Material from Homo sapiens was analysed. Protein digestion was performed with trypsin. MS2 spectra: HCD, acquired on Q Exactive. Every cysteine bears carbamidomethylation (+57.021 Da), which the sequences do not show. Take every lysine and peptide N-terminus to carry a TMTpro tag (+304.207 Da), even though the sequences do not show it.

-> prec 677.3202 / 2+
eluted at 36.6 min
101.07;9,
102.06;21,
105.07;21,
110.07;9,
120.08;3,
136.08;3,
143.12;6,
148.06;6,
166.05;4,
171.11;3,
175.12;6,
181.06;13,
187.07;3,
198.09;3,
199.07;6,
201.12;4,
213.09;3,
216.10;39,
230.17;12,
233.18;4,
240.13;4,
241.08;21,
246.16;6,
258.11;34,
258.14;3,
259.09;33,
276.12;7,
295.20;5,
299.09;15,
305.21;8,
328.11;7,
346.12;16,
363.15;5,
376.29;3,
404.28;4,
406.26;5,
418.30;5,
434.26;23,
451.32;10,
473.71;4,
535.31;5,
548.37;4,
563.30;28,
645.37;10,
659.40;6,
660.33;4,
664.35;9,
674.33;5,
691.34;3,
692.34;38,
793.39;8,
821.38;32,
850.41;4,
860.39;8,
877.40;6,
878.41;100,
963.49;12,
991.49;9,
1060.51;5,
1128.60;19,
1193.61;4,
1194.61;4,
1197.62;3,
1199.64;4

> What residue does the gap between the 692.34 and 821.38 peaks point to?
Taking the difference yields 129.04, in agreement with glutamate (E), residue mass 129.04.

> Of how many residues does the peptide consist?
Residues: 9.

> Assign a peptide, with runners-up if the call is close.
EEEEGISQE, probability 99%

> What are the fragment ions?
878.41 b5 | 216.10 internal SQ | 692.34 b3 | 258.11 y2-H2O | 259.09 y2-NH3 | 821.38 b4 | 563.30 b2 | 434.26 b1 | 102.06 imm. E | 346.12 y3-NH3 | 963.49 a6 | 991.49 b6 | 101.07 imm. Q | 664.35 a3 | 793.39 a4 | 305.21 intact tag | 860.39 b5-H2O | 276.12 y2 | 143.12 internal GI-CO | 148.06 y1 | 363.15 y3 | 674.33 b3-H2O | 535.31 a2 | 406.26 a1 | 1060.51 b7-H2O | 850.41 a5 | 201.12 internal IS | 240.13 internal GIS-H2O | 171.11 internal GI | 198.09 internal SQ-H2O | 187.07 internal EG | 258.14 internal GIS

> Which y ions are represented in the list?
y1, y2 and y3.

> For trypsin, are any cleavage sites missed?
The peptide contains none.

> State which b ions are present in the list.
b1, b2, b3, b4, b5 and b6.